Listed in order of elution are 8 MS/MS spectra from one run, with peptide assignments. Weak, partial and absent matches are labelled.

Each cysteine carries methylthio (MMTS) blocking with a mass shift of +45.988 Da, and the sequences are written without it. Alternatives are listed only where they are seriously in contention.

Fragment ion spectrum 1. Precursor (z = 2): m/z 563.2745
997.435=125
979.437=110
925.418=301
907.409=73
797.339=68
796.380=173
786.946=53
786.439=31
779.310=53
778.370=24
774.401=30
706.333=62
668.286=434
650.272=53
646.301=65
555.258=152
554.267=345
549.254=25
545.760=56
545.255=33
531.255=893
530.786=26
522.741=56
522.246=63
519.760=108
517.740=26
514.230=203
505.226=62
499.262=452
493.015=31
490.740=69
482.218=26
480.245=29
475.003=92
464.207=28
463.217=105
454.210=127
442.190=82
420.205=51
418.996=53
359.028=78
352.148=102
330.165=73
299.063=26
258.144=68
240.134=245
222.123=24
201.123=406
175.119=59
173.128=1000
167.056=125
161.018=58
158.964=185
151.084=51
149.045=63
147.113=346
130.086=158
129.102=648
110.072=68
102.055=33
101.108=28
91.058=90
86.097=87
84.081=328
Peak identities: 147.113 = y1 | 420.205 = y4 | 549.254 = y5 | 646.301 = y6 | 774.401 = y7 | 925.418 = y8 | 463.217 = y8++ | 519.760 = y9++ | 201.123 = b2 | 352.148 = b3 | 480.245 = b4 | 706.333 = b6 | 979.437 = b9 | 129.102 = y1-H2O | 130.086 = y1-NH3 | 258.144 = y2-H2O | 907.409 = y8-H2O | 454.210 = y8-H2O++ | 173.128 = a2 | 554.267 = precursor-H2O++ | 84.081 = K-NH3 immonium | 86.097 = L/I immonium | 101.108 = K immonium | 102.055 = E immonium
Suggested sequence: SLEKPEGSEK, carrying a sodium ion in place of a proton (+21.982 Da) at an undetermined site [0.90]
Protein's organism: Homo sapiens
Neutral mass: 1124.534 Da

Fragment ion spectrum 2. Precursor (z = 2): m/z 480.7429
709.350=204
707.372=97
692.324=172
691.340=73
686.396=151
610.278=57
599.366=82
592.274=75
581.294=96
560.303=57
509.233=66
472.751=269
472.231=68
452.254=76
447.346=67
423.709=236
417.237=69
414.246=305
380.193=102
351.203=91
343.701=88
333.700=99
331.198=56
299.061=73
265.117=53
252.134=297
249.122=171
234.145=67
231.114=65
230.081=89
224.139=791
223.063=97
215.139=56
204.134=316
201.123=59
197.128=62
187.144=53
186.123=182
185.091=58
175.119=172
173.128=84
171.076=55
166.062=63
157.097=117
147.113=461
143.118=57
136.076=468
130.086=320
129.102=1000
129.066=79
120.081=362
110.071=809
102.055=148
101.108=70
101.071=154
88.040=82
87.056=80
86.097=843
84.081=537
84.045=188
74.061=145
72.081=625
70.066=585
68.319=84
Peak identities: no ion series assigned
Suggested sequence: no peptide assigned
Neutral mass: 959.471 Da

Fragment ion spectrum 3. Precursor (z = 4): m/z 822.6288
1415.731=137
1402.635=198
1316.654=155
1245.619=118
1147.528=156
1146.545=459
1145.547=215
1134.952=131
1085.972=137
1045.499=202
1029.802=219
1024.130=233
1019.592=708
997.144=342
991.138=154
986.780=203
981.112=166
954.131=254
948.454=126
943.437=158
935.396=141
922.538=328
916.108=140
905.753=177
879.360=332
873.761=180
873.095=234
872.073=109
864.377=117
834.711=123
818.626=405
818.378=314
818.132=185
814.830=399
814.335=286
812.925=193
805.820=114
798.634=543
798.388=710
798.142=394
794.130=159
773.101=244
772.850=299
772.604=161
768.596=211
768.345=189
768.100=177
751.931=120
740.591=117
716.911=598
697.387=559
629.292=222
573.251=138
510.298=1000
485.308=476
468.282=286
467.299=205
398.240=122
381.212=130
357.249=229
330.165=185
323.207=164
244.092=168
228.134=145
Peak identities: 357.249 = y3 | 485.308 = y4 | 697.387 = y6 | 922.538 = y8 | 1019.592 = y9 | 510.298 = y9++ | 716.911 = y13++ | 943.437 = y16++ | 629.292 = y16+++ | 872.073 = y22+++ | 905.753 = y23+++ | 986.780 = y25+++ | 1029.802 = y26+++ | 772.604 = y26++++ | 330.165 = b3 | 573.251 = b5 | 1402.635 = b12 | 1134.952 = b19++ | 864.377 = b22+++ | 467.299 = y4-H2O | 468.282 = y4-NH3 | 879.360 = b15-H3PO4++ | 1085.972 = b19-H3PO4++ | 798.142 = precursor-H3PO4++++ | 818.132 = precursor-H2O++++ | 818.378 = precursor-NH3++++ | 228.134 = int(LN) | 244.092 = int(EN) | 323.207 = int(KPP) | 772.850 = y26++++ iso1 | 773.101 = y26++++ iso2 | 798.388 = precursor-H3PO4++++ iso1 | 798.634 = precursor-H3PO4++++ iso2 | 818.626 = precursor-NH3++++ iso1
Suggested sequence: SLENETLNKEEDCHS[+79.9663]PTSKPPKPDQPLK [0.85]
Modifications: phosphorylation on S15
Chemical formula: C135H220N37O52PS2
Calculated mass: 3286.4887 Da
Bonds covered: 11 of 27
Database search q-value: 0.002
Protein's organism: Homo sapiens
Neutral mass: 3286.486 Da
Order not fixed by the main ion series: S1-L2, N4-E5, L7-D12, C13-S15, P16-K19, P21-K22, P23-D24, P26-K28

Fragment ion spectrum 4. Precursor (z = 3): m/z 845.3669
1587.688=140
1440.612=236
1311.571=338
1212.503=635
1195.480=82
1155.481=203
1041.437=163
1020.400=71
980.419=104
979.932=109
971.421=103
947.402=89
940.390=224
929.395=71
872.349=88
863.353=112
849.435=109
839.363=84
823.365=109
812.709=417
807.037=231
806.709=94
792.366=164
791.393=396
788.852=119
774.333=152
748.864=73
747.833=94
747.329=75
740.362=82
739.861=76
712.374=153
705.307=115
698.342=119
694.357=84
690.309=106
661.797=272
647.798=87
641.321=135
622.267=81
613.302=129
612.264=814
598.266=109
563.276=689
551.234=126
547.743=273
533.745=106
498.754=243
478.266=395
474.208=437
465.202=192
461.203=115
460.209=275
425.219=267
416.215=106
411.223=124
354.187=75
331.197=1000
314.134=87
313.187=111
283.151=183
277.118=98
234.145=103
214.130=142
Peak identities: 234.145 = y2 | 331.197 = y3 | 478.266 = y4 | 791.393 = y7 | 940.390 = y8 | 1041.437 = y9 | 1155.481 = y10 | 1212.503 = y11 | 1311.571 = y12 | 1440.612 = y13 | 1587.688 = y14 | 214.130 = b2 | 551.234 = b5 | 622.267 = b6 | 947.402 = b9 | 474.208 = b9++ | 547.743 = b10++ | 612.264 = b11++ | 661.797 = b12++ | 690.309 = b13++ | 747.329 = b14++ | 872.349 = b16++ | 313.187 = y3-H2O | 1195.480 = y11-NH3 | 283.151 = b3-H3PO4 | 354.187 = b4-H3PO4 | 705.307 = b7-H2O | 712.374 = b8-H3PO4 | 849.435 = b9-H3PO4 | 929.395 = b9-H2O | 425.219 = b9-H3PO4++ | 465.202 = b9-H2O++ | 498.754 = b10-H3PO4++ | 563.276 = b11-H3PO4++ | 641.321 = b13-H3PO4++ | 698.342 = b14-H3PO4++ | 748.864 = b15-H3PO4++ | 788.852 = b15-H2O++ | 823.365 = b16-H3PO4++ | 863.353 = b16-H2O++ | 979.932 = b19-H3PO4++ | 1020.400 = b19-NH3++ | 812.709 = precursor-H3PO4+++ | 839.363 = precursor-H2O+++ | 277.118 = int(FE) | 314.134 = int(PSE) | 461.203 = int(PSEF) | 747.833 = b14++ iso1
Suggested sequence: RGS[+79.9663]AVATSHFEVGNTCPSEFPSK [0.98]
Modifications: phosphorylation on S3
Chemical formula: C104H161N30O38PS2
Calculated mass: 2533.0767 Da
Bonds covered: 14 of 22
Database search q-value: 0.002
Protein's organism: Homo sapiens
Neutral mass: 2533.079 Da
Order not fixed by the main ion series: R1-G2, S3-V5, T7-H9, P17-E19, S22-K23

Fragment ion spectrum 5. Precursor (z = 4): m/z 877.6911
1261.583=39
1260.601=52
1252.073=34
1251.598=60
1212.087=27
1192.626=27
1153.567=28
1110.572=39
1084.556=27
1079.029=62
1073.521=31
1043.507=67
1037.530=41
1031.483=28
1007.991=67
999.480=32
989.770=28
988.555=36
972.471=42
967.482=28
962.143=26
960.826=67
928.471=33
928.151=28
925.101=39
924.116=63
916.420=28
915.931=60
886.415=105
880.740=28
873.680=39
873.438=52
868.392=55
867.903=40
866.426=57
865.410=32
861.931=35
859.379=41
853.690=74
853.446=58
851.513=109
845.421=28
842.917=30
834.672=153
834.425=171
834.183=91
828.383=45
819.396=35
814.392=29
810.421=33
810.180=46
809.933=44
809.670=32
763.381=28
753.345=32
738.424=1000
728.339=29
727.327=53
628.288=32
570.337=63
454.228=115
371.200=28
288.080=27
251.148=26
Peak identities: 570.337 = y6 | 738.424 = y8 | 851.513 = y9 | 988.555 = y10 | 928.471 = y26+++ | 960.826 = y27+++ | 628.288 = b6 | 1031.483 = b18++ | 1260.601 = b23++ | 886.415 = b24+++ | 924.116 = b25+++ | 1251.598 = b23-H2O++ | 1252.073 = b23-NH3++ | 873.438 = precursor-NH3++++ | 251.148 = int(HL) | 454.228 = int(PQLD)
Suggested sequence: SSPQLDPLRKS[+79.9663]PTM[+15.9949]EQAVQTASAHLPAPAAVGR [0.25]; alternatively SS[+79.9663]PQLDPLRKSPTM[+15.9949]EQAVQTASAHLPAPAAVGR [0.05]; alternatively S[+79.9663]SPQLDPLRKSPTM[+15.9949]EQAVQTASAHLPAPAAVGR [0.05]; alternatively SSPQLDPLRKSPTM[+15.9949]EQAVQTAS[+79.9663]AHLPAPAAVGR [0.05]
These differ only in where the modification sits.
Neutral mass: 3506.735 Da

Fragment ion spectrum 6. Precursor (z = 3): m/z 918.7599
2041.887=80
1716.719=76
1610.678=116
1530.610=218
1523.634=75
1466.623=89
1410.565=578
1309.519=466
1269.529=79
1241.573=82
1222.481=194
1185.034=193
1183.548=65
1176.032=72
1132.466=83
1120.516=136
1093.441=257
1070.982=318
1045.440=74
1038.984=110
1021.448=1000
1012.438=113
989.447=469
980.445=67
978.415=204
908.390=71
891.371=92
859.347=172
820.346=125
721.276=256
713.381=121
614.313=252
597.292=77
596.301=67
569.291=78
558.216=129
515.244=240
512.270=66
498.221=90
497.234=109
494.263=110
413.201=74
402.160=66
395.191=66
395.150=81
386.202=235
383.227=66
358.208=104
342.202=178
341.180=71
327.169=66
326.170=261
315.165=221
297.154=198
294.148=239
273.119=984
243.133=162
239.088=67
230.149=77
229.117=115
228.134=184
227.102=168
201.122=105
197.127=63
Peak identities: 294.148 = y2 | 1045.440 = y9 | 1132.466 = y10 | 1269.529 = y11 | 1530.610 = y14 | 1716.719 = y16 | 908.390 = y17++ | 2041.887 = y19 | 1021.448 = y19++ | 1070.982 = y20++ | 1120.516 = y21++ | 1185.034 = y22++ | 1241.573 = y23++ | 273.119 = b3 | 386.202 = b4 | 515.244 = b5 | 614.313 = b6 | 713.381 = b7 | 230.149 = y2-CH4SO | 1466.623 = y14-CH4SO | 989.447 = y19-CH4SO++ | 1012.438 = y19-H2O++ | 1038.984 = y20-CH4SO++ | 1176.032 = y22-H2O++ | 497.234 = b5-H2O | 498.221 = b5-NH3 | 596.301 = b6-H2O | 597.292 = b6-NH3 | 358.208 = a4 | 197.127 = int(VP) | 201.122 = int(EV-CO) | 227.102 = int(PE) | 229.117 = int(EV) | 243.133 = int(IE) | 326.170 = int(VPE) | 342.202 = int(IEV) | 413.201 = int(PEVS) | 512.270 = int(PEVSV)
Suggested sequence: SGQIEVVPEVSVSSSHSSVSSCLEM[+15.9949]K [0.99]
Modifications: oxidation on M25
Chemical formula: C112H188N30O44S3
Calculated mass: 2753.2558 Da
Bonds covered: 12 of 25
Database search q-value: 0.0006
Protein's organism: Homo sapiens
Neutral mass: 2753.258 Da
Order not fixed by the main ion series: S1-Q3, P8-E9, S11-V12, S18-E24, M25-K26

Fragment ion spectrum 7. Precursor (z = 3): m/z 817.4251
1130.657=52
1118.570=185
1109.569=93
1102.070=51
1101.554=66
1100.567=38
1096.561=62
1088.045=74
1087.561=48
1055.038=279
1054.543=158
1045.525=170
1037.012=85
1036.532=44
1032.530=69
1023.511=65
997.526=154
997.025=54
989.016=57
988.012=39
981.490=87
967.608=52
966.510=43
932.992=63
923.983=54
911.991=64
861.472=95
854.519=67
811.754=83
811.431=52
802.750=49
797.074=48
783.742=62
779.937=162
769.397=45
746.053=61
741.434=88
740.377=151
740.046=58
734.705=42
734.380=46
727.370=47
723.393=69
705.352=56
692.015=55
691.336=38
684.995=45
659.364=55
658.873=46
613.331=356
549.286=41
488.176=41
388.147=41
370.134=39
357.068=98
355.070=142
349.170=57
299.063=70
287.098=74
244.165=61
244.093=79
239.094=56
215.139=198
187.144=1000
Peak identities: no ion series assigned
Suggested sequence: unassigned
Neutral mass: 2449.253 Da

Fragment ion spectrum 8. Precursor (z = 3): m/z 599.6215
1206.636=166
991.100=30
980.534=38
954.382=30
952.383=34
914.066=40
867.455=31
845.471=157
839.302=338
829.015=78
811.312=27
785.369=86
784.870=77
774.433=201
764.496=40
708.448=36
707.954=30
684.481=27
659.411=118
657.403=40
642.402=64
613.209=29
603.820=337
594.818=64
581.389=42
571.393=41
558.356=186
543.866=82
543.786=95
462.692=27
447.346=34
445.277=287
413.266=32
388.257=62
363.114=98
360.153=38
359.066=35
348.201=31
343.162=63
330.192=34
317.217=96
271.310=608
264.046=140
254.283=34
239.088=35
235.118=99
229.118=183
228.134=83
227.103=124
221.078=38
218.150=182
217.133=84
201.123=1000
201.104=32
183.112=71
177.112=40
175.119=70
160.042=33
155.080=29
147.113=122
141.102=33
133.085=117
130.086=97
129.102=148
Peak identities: 147.113 = y1 | 218.150 = y2 | 317.217 = y3 | 388.257 = y4 | 445.277 = y5 | 558.356 = y6 | 659.411 = y7 | 774.433 = y8 | 845.471 = y9 | 1206.636 = y12 | 603.820 = y12++ | 784.870 = y15++ | 229.118 = b2 | 343.162 = b3 | 839.302 = b7 | 952.383 = b8 | 129.102 = y1-H2O | 130.086 = y1-NH3 | 594.818 = y12-H2O++ | 201.123 = a2 | 811.312 = a7 | 228.134 = int(LN) | 264.046 = int(NC) | 363.114 = int(NCV) | 785.369 = y15++ iso1
Suggested sequence: DLNCVPEIADTLGAVAK with a sodium ion in place of a proton (+21.982 Da); the site is not settled [0.90]
Protein's organism: Homo sapiens
Neutral mass: 1795.843 Da

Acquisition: Derived from Homo sapiens. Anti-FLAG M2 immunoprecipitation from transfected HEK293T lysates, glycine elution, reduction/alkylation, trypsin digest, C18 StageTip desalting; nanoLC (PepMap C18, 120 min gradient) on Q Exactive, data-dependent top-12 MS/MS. Sample conditions: strain: HEK293T; material: cells (anti-FLAG immunoprecipitate); time: 48 h after transfection. enzyme=trypsin. Fragment spectra were generated by HCD and measured on Q Exactive.